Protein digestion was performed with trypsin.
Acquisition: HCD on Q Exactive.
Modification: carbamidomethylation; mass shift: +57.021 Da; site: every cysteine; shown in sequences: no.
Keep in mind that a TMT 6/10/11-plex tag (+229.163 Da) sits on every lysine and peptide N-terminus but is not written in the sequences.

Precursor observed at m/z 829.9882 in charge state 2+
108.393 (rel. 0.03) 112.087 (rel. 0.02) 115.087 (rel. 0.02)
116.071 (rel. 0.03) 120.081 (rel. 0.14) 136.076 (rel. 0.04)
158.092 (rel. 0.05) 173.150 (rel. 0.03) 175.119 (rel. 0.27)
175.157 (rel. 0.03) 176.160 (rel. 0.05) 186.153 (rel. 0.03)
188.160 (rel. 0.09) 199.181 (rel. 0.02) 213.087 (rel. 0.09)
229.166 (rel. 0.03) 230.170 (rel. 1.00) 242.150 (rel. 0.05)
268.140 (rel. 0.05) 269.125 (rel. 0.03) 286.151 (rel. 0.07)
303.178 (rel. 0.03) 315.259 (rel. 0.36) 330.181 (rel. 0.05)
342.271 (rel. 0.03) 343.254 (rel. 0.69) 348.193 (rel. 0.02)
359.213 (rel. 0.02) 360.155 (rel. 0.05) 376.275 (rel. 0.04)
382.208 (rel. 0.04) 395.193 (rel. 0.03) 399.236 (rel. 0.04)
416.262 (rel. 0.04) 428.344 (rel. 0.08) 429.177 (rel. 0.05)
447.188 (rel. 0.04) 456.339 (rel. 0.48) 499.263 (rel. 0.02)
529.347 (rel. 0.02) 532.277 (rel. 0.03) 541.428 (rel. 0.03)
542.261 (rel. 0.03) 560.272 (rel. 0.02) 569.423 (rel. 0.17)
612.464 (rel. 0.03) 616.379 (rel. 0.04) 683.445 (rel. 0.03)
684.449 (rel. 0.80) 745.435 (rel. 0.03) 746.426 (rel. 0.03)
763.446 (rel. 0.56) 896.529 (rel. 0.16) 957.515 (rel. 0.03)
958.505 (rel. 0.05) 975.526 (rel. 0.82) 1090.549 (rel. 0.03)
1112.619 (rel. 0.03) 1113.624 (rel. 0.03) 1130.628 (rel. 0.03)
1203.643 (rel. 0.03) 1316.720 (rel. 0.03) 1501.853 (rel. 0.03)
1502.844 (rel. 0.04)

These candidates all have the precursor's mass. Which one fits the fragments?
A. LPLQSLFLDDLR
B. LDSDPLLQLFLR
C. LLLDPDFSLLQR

Answer: C, LLLDPDFSLLQR. Count the b and y ions that match: 3 for A, 3 for B and 16 for C.

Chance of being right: 99%
Labelled peaks: imm(R-NH3) = 112.087 | imm(F) = 120.081 | y1-NH3 = 158.092 | y1 = 175.119 | internal DP = 213.087 | whole tag = 230.170 | internal LQ = 242.150 | y2-NH3 = 286.151 | y2 = 303.178 | a1 = 315.259 | internal FSL-H2O = 330.181 | b1 = 343.254 | internal FSL = 348.193 | internal PDF = 360.155 | y3-NH3 = 399.236 | y3 = 416.262 | a2 = 428.344 | internal PDFS = 447.188 | b2 = 456.339 | y4 = 529.347 | a3 = 541.428 | internal PDFSL = 560.272 | b3 = 569.423 | y5 = 616.379 | b4 = 684.449 | y6-H2O = 745.435 | y6-NH3 = 746.426 | y6 = 763.446 | b6 = 896.529 | y8-H2O = 957.515 | y8-NH3 = 958.505 | y8 = 975.526 | y9 = 1090.549 | b8-H2O = 1112.619 | b8-H2O isotope = 1113.624 | b8 = 1130.628 | y10 = 1203.643 | y11 = 1316.720